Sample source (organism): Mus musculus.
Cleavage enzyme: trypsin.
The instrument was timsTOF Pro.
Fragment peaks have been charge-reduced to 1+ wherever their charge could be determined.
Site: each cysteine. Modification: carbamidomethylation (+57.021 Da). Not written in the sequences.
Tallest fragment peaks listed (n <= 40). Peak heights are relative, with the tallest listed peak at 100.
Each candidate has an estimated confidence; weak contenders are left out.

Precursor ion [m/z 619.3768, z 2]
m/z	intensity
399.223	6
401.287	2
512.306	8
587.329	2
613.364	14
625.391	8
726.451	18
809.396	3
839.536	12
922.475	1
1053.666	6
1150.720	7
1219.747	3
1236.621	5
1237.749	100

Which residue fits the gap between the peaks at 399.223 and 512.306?
The peaks are 113.083 apart, matching leucine or isoleucine (L/I) with residue mass 113.084.

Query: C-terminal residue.
That is arginine (R).

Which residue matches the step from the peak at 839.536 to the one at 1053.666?
The step is 214.130; lysine (K) with hydroxyisobutyrylation has residue mass 214.132 and matches it.

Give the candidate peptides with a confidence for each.
SPK[+86.0368]ILPDILR, 90%

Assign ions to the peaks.
401.29 y3 | 613.36 y5 | 726.45 y6 | 839.54 y7 | 1053.67 y8 | 1150.72 y9 | 399.22 b3 | 512.31 b4 | 625.39 b5 | 1237.75 prec

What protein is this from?
Cystathionine beta-synthase (Cbs, Q91WT9), residues 70 to 79.